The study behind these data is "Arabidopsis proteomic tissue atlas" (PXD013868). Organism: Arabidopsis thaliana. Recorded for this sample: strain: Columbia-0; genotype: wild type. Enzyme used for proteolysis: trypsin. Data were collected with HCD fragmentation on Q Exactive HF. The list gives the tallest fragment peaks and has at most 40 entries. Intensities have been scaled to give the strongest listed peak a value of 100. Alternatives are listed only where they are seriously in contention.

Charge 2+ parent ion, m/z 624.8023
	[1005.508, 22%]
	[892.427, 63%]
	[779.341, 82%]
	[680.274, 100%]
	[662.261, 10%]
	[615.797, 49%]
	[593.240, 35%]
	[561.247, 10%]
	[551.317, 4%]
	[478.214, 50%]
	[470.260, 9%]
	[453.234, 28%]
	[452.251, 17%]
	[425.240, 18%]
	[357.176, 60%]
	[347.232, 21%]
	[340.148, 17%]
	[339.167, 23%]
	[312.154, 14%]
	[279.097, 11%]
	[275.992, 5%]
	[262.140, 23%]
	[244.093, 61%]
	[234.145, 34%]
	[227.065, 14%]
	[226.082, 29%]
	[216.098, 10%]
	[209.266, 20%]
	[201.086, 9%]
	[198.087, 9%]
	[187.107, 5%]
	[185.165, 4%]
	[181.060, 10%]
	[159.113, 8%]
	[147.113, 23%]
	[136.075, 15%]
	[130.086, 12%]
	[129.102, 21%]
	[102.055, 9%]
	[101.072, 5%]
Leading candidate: QDIIVSN[Deamidated]SEDK, probability 0.99
Modified residues: deamidation on N7 | Chemical formula: C51H85N13O23 | Matched intensity: 81% | Bonds covered: 8 of 10 | Precursor neutral mass: 1247.590 Da
Explained peaks:
	[1005.508, 22%] (y9+)
	[892.427, 63%] (y8+)
	[779.341, 82%] (y7+)
	[680.274, 100%] (y6+)
	[662.261, 10%] (y6-H2O+)
	[615.797, 49%] (prec-H2O++)
	[593.240, 35%] (y5+)
	[561.247, 10%] (?)
	[551.317, 4%] (b5-H2O+)
	[478.214, 50%] (y4+)
	[470.260, 9%] (b4+)
	[453.234, 28%] (b4-NH3+)
	[452.251, 17%] (b4-H2O+)
	[425.240, 18%] (?)
	[357.176, 60%] (b3+)
	[347.232, 21%] (?)
	[340.148, 17%] (b3-NH3+)
	[339.167, 23%] (b3-H2O+)
	[312.154, 14%] (?)
	[279.097, 11%] (?)
	[275.992, 5%] (?)
	[262.140, 23%] (y2+)
	[244.093, 61%] (b2+)
	[234.145, 34%] (?)
	[227.065, 14%] (b2-NH3+)
	[226.082, 29%] (b2-H2O+)
	[216.098, 10%] (a2+)
	[209.266, 20%] (?)
	[201.086, 9%] (?)
	[198.087, 9%] (?)
	[187.107, 5%] (internal VS)
	[185.165, 4%] (?)
	[181.060, 10%] (?)
	[159.113, 8%] (internal VS-CO)
	[147.113, 23%] (y1+)
	[136.075, 15%] (?)
	[130.086, 12%] (y1-NH3+)
	[129.102, 21%] (y1-H2O+)
	[102.055, 9%] (imm. E)
	[101.072, 5%] (a1+)